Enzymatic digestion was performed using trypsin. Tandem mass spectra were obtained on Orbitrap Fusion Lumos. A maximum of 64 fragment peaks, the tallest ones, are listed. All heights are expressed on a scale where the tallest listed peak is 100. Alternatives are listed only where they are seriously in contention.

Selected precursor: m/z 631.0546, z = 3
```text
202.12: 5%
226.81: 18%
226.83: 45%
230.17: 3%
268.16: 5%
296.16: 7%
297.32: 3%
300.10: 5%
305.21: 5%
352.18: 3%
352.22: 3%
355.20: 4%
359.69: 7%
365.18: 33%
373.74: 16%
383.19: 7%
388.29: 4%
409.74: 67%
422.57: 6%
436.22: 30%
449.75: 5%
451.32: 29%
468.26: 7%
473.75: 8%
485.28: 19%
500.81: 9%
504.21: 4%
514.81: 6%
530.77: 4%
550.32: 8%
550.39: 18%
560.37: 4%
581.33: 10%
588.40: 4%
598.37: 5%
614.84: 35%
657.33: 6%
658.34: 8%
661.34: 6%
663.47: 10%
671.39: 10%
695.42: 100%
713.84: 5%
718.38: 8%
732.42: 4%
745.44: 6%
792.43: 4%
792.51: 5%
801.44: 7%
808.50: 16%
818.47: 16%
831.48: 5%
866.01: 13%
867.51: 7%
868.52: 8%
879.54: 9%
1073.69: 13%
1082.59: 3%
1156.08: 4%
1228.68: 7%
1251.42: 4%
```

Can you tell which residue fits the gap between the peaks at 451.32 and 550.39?
Difference 99.07, in line with valine (V) (residue mass 99.07).

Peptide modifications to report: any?
Yes: a TMTpro tag on the N-terminus, deamidation on Q3 and a TMTpro tag on K11.

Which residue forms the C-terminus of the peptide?
Residue: lysine (K).

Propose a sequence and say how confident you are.
1. (tmtpro)-RLQ(deam)DPLAELVK(tmtpro) [95%]

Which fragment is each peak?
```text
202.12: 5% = ?
226.81: 18% = ?
226.83: 45% = ?
230.17: 3% = ?
268.16: 5% = ?
296.16: 7% = ?
297.32: 3% = ?
300.10: 5% = ?
305.21: 5% = intact tag
352.18: 3% = ?
352.22: 3% = b3^2+
355.20: 4% = ?
359.69: 7% = ?
365.18: 33% = ?
373.74: 16% = ?
383.19: 7% = ?
388.29: 4% = ?
409.74: 67% = b4^2+
422.57: 6% = ?
436.22: 30% = ?
449.75: 5% = b5-NH3^2+
451.32: 29% = y1
468.26: 7% = ?
473.75: 8% = ?
485.28: 19% = ?
500.81: 9% = ?
504.21: 4% = ?
514.81: 6% = b6^2+
530.77: 4% = ?
550.32: 8% = b7^2+
550.39: 18% = y2
560.37: 4% = ?
581.33: 10% = ?
588.40: 4% = ?
598.37: 5% = ?
614.84: 35% = b8^2+
657.33: 6% = ?
658.34: 8% = ?
661.34: 6% = ?
663.47: 10% = y3
671.39: 10% = b9^2+
695.42: 100% = ?
713.84: 5% = ?
718.38: 8% = ?
732.42: 4% = ?
745.44: 6% = ?
792.43: 4% = ?
792.51: 5% = y4
801.44: 7% = b4-NH3
808.50: 16% = ?
818.47: 16% = b4
831.48: 5% = ?
866.01: 13% = ?
867.51: 7% = ?
868.52: 8% = ?
879.54: 9% = ?
1073.69: 13% = y7
1082.59: 3% = ?
1156.08: 4% = ?
1228.68: 7% = b8
1251.42: 4% = ?
```

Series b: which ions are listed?
b3, b4, b6, b7, b8 and b9.

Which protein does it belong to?
S1 motif domain-containing protein (Bd0954, Q6MPA5), residues 449 to 459.